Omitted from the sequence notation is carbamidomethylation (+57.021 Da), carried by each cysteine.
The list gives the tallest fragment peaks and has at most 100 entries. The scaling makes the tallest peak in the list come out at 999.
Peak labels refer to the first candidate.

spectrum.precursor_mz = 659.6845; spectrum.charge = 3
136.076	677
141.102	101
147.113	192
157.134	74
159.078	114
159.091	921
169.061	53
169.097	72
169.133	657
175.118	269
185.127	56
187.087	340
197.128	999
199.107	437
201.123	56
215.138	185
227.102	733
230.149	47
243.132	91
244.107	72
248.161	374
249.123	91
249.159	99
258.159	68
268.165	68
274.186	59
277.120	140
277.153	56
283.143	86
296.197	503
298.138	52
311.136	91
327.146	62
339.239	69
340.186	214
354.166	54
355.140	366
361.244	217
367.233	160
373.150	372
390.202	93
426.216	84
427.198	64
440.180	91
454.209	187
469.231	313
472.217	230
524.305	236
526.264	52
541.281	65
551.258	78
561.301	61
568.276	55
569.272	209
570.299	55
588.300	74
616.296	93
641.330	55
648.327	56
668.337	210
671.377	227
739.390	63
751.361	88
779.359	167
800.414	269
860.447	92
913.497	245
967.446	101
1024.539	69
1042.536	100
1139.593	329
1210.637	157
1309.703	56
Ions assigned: 147.11 = y1 +K, 248.16 = y2 +T, 361.24 = y3 +L, 524.31 = y4 +Y, 671.38 = y5 +F, 800.41 = y6 +E, 913.50 = y7 +L, 1042.54 = y8 +E, 1139.59 = y9 +P, 570.30 = y9^2+, 1210.64 = y10 +A, 1309.70 = y11 +V, 373.15 = b3 +EGW, 472.22 = b4 +V, 569.27 = b5 +P, 668.34 = b6 +V, 230.15 = y2-H2O, 1024.54 = y8-H2O, 561.30 = y9-H2O^2+, 169.06 = b2-H2O, 355.14 = b3-H2O, 454.21 = b4-H2O, 551.26 = b5-H2O, 159.08 = a2, 141.10 = int AP-CO, 169.10 = int AP, 169.13 = int VP-CO, 197.13 = int VP, 199.11 = int PE-CO, 215.14 = int LT, 227.10 = int PE, 243.13 = int EL, 244.11 = int GW, 249.12 = int EF-CO, 249.16 = int YL-CO, 268.17 = int VAP, 277.12 = int EF, 277.15 = int YL, 283.14 = int FY-CO, 296.20 = int VPV, 298.14 = int APE, 311.14 = int FY, 340.19 = int PEL, 367.23 = int PVVA, 390.20 = int LEF, 440.18 = int EFY, 469.23 = int PELE, 616.30 = int PELEF, 779.36 = int PELEFY, 136.08 = immonium Y, 159.09 = immonium W
Best hit: EGWVPVVAPELEFYLTK (prob. 0.99)
Molecular formula: C96H141N19O26
Monoisotopic mass: 1976.0295 Da
Error: +1.1 ppm
Bond coverage: 14 of 16
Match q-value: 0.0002
Neutral mass: 1976.032 Da
Order not fixed by the main ion series: E1-W3

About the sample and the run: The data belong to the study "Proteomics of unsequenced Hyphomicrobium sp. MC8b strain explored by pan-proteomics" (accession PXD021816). Sampled organism(s): Hyphomicrobium sp. MC8b. Experimental condition: strain: MC8b; material: cells; medium: mineral minimal medium; time: exponential phase; genome: PRJEB40967. Proteolysis: trypsin. Spectra from Q Exactive HF.